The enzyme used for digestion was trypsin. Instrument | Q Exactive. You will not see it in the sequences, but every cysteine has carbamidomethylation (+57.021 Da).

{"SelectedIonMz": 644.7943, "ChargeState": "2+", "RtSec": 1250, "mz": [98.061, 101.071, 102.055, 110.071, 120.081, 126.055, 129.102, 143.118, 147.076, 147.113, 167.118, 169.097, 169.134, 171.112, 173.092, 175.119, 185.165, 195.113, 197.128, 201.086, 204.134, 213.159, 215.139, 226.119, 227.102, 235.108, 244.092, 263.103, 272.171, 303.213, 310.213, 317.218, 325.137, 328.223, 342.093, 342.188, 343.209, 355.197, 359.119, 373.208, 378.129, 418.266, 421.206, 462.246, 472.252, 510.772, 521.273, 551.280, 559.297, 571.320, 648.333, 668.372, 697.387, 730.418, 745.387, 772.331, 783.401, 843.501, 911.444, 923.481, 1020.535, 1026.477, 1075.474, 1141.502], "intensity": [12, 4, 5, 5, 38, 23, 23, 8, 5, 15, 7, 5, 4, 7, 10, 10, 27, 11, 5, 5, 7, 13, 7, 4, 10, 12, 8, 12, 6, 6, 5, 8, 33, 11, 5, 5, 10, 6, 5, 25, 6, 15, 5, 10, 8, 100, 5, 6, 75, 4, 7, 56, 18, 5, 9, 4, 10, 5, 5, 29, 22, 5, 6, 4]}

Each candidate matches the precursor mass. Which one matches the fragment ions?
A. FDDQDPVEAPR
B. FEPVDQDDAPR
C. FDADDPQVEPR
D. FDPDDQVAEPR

Option: A; peptide: FDDQDPVEAPR.

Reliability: near certain
Labelled peaks:
m/z 668.372: y6
m/z 120.081: Imm-F
m/z 263.103: b2
m/z 235.108: a2
m/z 783.401: y7
m/z 343.209: y3
m/z 175.119: y1
m/z 472.252: y4
m/z 378.129: b3
m/z 272.171: y2
m/z 102.055: Imm-E
m/z 359.119: int(DDQ)
m/z 1026.477: y9
m/z 911.444: y8
m/z 101.071: Imm-Q
m/z 1141.502: y10
m/z 571.320: y5